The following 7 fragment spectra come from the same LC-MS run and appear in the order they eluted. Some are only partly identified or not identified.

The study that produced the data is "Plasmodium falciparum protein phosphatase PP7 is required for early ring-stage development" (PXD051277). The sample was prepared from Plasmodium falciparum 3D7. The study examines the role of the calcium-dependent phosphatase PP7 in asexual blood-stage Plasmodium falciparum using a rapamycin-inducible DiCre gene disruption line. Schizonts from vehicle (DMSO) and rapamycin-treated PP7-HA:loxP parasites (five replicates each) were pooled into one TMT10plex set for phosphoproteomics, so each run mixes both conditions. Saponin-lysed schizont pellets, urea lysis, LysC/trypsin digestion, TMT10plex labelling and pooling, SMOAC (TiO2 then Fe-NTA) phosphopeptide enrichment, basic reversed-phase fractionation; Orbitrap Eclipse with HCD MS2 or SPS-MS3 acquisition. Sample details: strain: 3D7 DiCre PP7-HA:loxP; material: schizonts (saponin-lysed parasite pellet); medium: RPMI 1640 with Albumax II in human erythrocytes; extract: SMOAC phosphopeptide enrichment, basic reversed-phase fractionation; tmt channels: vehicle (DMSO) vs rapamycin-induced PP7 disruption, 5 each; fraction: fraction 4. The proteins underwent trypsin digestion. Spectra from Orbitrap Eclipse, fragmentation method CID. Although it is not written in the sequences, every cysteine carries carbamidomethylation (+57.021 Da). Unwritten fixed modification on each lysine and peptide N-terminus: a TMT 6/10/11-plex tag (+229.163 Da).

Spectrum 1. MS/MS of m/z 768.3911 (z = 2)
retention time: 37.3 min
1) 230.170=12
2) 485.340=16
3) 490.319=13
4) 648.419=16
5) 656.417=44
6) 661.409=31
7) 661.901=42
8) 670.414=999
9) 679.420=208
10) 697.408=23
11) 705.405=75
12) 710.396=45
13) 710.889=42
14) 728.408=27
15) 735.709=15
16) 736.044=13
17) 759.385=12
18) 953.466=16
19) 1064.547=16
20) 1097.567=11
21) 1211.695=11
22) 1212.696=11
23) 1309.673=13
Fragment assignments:
mz,ion
490.32,y2+
485.34,b2+
953.47,y6-H3PO4+
759.39,parent-H2O++
230.17,whole tag
Top candidate: VRS[Phospho]NS[Phospho]INK - highly likely, 90%
Modifications: phosphorylation on S3 and phosphorylation on S5
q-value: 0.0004
Measured neutral mass: 1534.768 Da
Stretches of unproven order: V1-R2, S3-I6, N7-K8

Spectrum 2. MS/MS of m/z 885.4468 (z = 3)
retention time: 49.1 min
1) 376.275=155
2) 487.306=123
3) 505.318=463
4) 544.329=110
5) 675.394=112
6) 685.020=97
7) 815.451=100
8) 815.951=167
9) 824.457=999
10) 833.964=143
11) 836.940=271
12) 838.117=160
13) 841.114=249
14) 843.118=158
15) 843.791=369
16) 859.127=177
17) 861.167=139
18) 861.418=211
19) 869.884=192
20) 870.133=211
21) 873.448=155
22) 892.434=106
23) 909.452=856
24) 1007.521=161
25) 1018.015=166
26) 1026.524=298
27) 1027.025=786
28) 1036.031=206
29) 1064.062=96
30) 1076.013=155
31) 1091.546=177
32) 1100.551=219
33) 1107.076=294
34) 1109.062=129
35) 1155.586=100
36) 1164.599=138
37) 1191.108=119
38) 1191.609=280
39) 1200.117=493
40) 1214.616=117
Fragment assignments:
mz,ion
376.28,y1+
505.32,y2+
675.39,y7++
873.45,y10++
544.33,b3+
909.45,b6+
487.31,y2-H2O+
824.46,y10-H3PO4++
1107.08,y15-H3PO4++
892.43,b6-NH3+
1026.52,b14-H3PO4++
Top candidate: NSIYSDTQS[Phospho]SKREDEK - about even, 60% or NSIYSDT[Phospho]QSSKREDEK - less likely, 25% or something unlisted - less likely, 15%
Too few site-determining ions to place the modification firmly.
Measured neutral mass: 2653.319 Da

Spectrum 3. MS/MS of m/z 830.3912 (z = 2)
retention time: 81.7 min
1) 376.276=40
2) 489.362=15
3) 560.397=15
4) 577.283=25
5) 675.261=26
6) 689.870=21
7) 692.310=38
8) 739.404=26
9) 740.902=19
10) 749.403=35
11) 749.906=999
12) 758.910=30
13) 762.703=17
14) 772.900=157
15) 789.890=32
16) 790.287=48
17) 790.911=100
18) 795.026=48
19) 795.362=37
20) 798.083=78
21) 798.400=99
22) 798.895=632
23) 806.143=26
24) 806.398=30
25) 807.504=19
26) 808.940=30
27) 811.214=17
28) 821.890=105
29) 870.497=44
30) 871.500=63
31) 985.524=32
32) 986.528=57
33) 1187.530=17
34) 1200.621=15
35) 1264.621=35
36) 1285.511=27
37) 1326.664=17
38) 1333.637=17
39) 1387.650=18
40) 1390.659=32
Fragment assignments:
mz,ion
376.28,y1+
489.36,y2+
560.40,y3+
870.50,y5+
985.52,y6+
675.26,b3+
790.29,b4+
577.28,b3-H3PO4+
692.31,b4-H3PO4+
Top candidate: S[Phospho]YDDYM[Oxidation]ALK - highly likely, 90%
Modifications: phosphorylation on S1 and oxidation on M6
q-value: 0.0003
Measured neutral mass: 1658.768 Da
Stretches of unproven order: S1-D3, Y5-M6

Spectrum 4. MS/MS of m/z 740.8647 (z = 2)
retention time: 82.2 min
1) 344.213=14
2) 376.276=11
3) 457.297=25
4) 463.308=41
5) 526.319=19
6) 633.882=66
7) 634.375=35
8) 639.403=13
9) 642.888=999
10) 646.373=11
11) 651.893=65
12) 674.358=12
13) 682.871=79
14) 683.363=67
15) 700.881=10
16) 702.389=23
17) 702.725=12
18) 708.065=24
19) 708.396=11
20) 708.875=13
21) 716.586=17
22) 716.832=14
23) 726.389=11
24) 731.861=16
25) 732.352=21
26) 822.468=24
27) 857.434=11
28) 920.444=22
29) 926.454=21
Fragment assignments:
mz,ion
376.28,y1+
463.31,y2+
857.43,y5+
344.21,b1+
457.30,b2+
646.37,y4-H3PO4+
926.45,y6-H3PO4+
526.32,b3-H3PO4+
639.40,b4-H3PO4+
920.44,b6-H3PO4+
731.86,parent-H2O++
732.35,parent-NH3++
Top candidate: NLS[Phospho]LNS[Phospho]SK - highly likely, 90%
Modifications: phosphorylation on S3 and phosphorylation on S6
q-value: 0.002
Measured neutral mass: 1479.715 Da
Stretches of unproven order: L4-S6

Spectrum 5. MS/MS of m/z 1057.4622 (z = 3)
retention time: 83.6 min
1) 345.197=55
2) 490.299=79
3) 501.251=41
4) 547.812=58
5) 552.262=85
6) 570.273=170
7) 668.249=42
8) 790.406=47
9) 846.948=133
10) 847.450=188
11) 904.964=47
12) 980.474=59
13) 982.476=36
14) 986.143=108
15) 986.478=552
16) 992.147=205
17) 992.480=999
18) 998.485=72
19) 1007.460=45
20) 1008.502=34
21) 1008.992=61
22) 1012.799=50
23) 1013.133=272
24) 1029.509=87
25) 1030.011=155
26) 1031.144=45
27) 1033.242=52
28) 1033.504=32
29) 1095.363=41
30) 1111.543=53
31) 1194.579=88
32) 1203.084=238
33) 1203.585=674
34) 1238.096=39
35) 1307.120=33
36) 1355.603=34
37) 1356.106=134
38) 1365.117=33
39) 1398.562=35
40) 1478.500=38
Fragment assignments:
mz,ion
490.30,y6++
547.81,y7++
790.41,y11++
846.95,y12++
1029.51,y15++
1203.08,y18++
345.20,b1+
1478.50,b10+
1194.58,y18-NH3++
501.25,b3-H3PO4+
668.25,b4-H3PO4+
1095.36,b7-H2O+
847.45,y12++ iso1
1030.01,y15++ iso1
Top candidate: DS[Phospho]SS[Phospho]PSYSYDINQQDDRNAYVK - about even, 45% or DSS[Phospho]S[Phospho]PSYSYDINQQDDRNAYVK - about even, 45%
Too few site-determining ions to place the modification firmly.
Measured neutral mass: 3169.365 Da

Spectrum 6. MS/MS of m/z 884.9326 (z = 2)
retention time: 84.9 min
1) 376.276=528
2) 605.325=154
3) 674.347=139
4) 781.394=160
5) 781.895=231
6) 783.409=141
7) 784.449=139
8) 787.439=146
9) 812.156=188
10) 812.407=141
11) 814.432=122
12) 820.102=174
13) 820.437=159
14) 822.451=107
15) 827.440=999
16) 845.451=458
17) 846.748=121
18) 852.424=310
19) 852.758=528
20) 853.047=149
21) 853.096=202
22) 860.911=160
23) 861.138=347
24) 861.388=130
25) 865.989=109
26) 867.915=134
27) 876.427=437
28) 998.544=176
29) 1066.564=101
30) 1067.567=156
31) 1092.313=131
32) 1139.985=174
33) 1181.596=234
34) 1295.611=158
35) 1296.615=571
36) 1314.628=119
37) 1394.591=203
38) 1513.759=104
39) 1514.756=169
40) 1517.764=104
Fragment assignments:
mz,ion
376.28,y1+
783.41,y4+
605.33,b3+
1066.56,y7-H3PO4+
674.35,b4-H3PO4+
787.44,b5-H3PO4+
1295.61,b9-H3PO4+
876.43,parent-NH3++
Top candidate: NFNS[Phospho]LTYEDK - more likely than not, 80% or NFNSLT[Phospho]YEDK - less likely, 20%
Too few site-determining ions to place the modification firmly.
Measured neutral mass: 1767.851 Da

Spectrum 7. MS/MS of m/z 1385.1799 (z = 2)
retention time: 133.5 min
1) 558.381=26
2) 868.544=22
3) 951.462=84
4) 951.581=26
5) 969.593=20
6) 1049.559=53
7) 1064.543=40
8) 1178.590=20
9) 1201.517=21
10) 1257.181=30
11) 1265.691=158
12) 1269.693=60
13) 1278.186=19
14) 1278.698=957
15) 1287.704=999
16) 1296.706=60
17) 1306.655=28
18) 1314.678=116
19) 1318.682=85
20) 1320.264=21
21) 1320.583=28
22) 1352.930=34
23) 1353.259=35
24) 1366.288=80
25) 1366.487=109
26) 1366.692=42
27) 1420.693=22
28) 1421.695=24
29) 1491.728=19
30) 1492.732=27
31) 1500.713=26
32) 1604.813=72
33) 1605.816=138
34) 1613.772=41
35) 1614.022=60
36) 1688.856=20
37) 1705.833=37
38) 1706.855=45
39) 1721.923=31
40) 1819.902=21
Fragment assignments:
mz,ion
951.46,b6+
1064.54,b7+
1178.59,b8+
1306.66,b9+
1420.69,b10+
1491.73,b11+
1604.81,b12+
558.38,y3-H3PO4+
1421.70,b10+ iso1
1492.73,b11+ iso1
1605.82,b12+ iso1
Top candidate: DNIYTDINQNAITS[Phospho]QIS[Phospho]IK - more likely than not, 70% or DNIYTDINQNAIT[Phospho]SQIS[Phospho]IK - less likely, 20% or something unlisted - less likely, 10%
Too few site-determining ions to place the modification firmly.
Measured neutral mass: 2768.345 Da